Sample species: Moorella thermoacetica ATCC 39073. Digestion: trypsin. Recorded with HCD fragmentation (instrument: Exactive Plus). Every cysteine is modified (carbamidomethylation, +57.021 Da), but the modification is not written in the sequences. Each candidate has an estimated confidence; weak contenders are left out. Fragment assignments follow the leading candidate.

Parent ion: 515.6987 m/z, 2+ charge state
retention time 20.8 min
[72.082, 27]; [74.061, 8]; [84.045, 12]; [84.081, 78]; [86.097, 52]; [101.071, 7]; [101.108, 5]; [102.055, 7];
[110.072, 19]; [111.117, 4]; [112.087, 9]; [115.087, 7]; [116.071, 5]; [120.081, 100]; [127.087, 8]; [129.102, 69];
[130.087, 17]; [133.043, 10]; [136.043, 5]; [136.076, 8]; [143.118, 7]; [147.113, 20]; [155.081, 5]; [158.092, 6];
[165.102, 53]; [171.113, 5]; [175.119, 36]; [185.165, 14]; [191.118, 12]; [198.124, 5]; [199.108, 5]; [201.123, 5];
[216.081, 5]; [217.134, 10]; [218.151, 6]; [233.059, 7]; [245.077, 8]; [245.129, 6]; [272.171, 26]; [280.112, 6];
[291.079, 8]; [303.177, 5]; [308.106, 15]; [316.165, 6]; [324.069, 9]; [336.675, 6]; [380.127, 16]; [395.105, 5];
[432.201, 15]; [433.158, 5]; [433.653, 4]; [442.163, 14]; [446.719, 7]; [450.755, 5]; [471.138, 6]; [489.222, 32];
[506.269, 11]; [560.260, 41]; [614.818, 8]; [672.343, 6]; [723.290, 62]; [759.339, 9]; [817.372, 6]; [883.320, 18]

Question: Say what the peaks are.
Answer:
- 112.09: R-NH3 immonium
- 120.08: F immonium
- 133.04: C(cam) immonium
- 158.09: y1-NH3
- 175.12: y1
- 280.11: a2
- 308.11: b2
- 395.11: int CM[Dioxidation]A
- 432.20: y3
- 433.65: y7-NH3^2
- 442.16: y7^2
- 471.14: b3
- 489.22: y4
- 560.26: y5
- 723.29: y6
- 883.32: y7

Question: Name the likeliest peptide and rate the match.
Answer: FCM[Dioxidation]AGPCR
Confidence: strong
Competing matches: none

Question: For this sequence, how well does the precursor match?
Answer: Theoretical m/z 515.6988; mass error -0.2 ppm.

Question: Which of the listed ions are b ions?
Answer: b2 and b3.

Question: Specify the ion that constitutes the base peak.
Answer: What appears at m/z 120.081 is F immonium, namely the immonium ion of phenylalanine.

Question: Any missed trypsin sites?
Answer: None.